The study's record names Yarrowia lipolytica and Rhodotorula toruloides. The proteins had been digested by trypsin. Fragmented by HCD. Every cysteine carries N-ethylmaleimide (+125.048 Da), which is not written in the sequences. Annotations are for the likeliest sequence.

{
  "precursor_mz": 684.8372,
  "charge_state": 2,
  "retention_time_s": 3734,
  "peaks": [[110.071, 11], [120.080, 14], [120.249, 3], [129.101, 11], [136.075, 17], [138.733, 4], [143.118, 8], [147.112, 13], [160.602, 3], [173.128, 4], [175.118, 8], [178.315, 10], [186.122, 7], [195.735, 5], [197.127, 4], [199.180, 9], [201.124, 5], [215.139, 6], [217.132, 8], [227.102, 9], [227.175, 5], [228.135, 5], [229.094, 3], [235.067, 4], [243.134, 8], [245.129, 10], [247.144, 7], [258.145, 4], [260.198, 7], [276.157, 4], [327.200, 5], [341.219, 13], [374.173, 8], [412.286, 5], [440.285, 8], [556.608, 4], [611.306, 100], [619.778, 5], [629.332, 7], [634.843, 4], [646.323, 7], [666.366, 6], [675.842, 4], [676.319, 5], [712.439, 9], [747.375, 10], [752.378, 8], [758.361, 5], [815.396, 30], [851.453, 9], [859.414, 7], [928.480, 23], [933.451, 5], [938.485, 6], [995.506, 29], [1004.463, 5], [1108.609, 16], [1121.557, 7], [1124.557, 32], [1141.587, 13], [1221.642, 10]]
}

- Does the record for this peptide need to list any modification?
  None.

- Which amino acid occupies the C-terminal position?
  K = lysine.

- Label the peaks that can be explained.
  y1 at 147.112 | y2 at 276.157 | y6 at 752.378 | y7 at 851.453 | y8 at 938.485 | y9 at 995.506 | y10 at 1124.557 | y11^2 at 611.306 | b2 at 245.129 | b3 at 374.173 | b8 at 859.414 | y1-H2O at 129.101 | y2-H2O at 258.145 | b9-H2O at 1004.463 | a2 at 217.132 | parent-H2O^2 at 675.842 | parent-NH3^2 at 676.319 | internal EL-CO at 215.139 | internal PE at 227.102 | internal EL at 243.134 | imm. F at 120.080 | imm. Y at 136.075

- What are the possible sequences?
  FPEGSVELYAEK [near certain, 99%]

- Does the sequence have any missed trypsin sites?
  Missed sites: 0.

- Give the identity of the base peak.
  The ion y11^2 accounts for m/z 611.306: the last 11 residues (PEGSVELYAEK), charge 2+.

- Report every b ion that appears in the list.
  b2, b3 and b8.